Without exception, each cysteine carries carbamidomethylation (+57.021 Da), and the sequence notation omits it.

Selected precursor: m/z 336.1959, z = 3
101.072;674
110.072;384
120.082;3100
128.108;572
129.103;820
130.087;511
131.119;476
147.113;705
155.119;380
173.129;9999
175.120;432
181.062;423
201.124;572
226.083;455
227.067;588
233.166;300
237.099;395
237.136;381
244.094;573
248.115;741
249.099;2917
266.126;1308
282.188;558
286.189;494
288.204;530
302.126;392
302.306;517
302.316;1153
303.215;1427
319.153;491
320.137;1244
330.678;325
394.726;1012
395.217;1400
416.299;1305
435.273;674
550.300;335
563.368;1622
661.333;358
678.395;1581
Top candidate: SLQYLNLR (0.70); anything else (0.30)
Peak labels: imm(Q) (101.072), a2 (173.129), y1 (175.120), b2 (201.124), y2 (288.204), y6-NH3++ (395.217), y5 (678.395)

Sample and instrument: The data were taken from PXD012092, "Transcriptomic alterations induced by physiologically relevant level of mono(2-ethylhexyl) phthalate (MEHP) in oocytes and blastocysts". The sample derives from Bos taurus. The study tests whether a physiologically relevant residual level of MEHP (20 nM) during in vitro maturation of bovine oocytes alters the oocytes and the blastocysts derived from them. The oocytes were matured with or without MEHP for 22 h, and a feasibility proteomic comparison was made on pools of 200 mature oocytes per group (control and MEHP). Conditions of this sample: material: in vitro matured oocytes (pool of 200). Digestion of the proteins employed trypsin. Data were collected on Q Exactive.